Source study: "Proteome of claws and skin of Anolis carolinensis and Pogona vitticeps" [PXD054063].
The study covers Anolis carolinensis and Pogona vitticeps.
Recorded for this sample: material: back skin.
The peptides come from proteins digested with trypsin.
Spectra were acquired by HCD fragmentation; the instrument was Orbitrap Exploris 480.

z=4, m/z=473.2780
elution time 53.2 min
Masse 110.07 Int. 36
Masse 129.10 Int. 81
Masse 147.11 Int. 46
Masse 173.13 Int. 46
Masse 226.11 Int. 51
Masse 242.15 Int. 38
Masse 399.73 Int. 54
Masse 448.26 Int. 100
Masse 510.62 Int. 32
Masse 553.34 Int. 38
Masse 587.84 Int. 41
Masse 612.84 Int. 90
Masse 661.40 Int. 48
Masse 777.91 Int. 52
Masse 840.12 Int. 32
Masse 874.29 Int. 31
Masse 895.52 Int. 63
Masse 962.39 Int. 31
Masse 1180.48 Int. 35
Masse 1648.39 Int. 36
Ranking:
1) LQTPIISIEPHSTAVRK (0.90)
Bond coverage: 7 of 16
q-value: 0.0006
Protein match: Basement membrane-specific heparan sulfate proteoglycan core protein isoform X1 (HSPG2, A0ABM5EK37)
Organism: Pogona vitticeps
Neutral mass: 1889.083 Da
Ion assignments:
| m/z | ion |
|---|---|
| 147.11 | y_1 |
| 661.40 | y_6 |
| 399.73 | y_7++ |
| 895.52 | y_8 |
| 448.26 | y_8++ |
| 612.84 | y_11++ |
| 242.15 | b_2 |
| 553.34 | b_5 |
| 129.10 | y_1-H2O |
| 110.07 | Imm-H |